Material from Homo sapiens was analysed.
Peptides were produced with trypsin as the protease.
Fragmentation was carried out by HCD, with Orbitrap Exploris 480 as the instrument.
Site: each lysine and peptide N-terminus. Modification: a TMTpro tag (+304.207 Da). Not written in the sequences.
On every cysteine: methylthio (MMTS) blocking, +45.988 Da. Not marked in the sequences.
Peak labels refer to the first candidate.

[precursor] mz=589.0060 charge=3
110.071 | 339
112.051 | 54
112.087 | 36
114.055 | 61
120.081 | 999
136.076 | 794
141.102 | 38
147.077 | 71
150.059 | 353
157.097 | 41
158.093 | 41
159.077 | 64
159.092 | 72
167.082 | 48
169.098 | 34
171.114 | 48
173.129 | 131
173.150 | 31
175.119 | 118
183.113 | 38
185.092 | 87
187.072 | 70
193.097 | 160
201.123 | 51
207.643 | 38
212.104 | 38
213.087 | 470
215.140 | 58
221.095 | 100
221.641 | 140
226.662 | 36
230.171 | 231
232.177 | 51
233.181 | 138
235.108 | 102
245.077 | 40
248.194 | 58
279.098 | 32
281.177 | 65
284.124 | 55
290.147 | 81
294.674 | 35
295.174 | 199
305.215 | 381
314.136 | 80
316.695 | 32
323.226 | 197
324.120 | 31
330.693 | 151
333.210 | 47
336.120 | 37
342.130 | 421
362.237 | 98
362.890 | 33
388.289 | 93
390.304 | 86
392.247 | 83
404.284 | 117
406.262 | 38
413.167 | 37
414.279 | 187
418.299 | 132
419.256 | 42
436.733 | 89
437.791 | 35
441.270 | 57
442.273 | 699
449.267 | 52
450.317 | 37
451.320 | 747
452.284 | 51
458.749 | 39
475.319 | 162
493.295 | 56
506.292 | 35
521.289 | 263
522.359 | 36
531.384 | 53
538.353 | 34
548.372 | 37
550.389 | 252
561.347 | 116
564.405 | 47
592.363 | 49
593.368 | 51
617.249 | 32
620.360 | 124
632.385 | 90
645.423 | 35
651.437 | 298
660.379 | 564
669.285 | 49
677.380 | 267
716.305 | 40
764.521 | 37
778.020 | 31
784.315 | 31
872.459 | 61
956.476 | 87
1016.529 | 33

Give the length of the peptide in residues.
Peptide length = 10 residues.

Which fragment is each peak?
{"451.320": "y1 +K", "550.389": "y2 +V", "651.437": "y3 +T", "764.521": "y4 +L", "442.273": "b1 +H", "221.641": "b1(2+)", "295.174": "b2(2+) +F", "660.379": "b3 +A", "330.693": "b3(2+)", "872.459": "b5 +PD", "436.733": "b5(2+)", "414.279": "a1", "561.347": "a2", "632.385": "a3", "284.124": "internal APD", "324.120": "internal PDE-H2O", "342.130": "internal PDE", "413.167": "internal APDE", "110.071": "imm(H)", "120.081": "imm(F)", "305.215": "whole tag"}

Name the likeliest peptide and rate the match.
HFAPDELTVK (almost certain)

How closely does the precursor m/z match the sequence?
Calculated m/z: 589.0095; error: -6.0 ppm.

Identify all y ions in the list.
y1, y2, y3 and y4.

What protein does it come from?
Heat shock protein beta-1 (HSPB1, P04792), residues 103 to 112.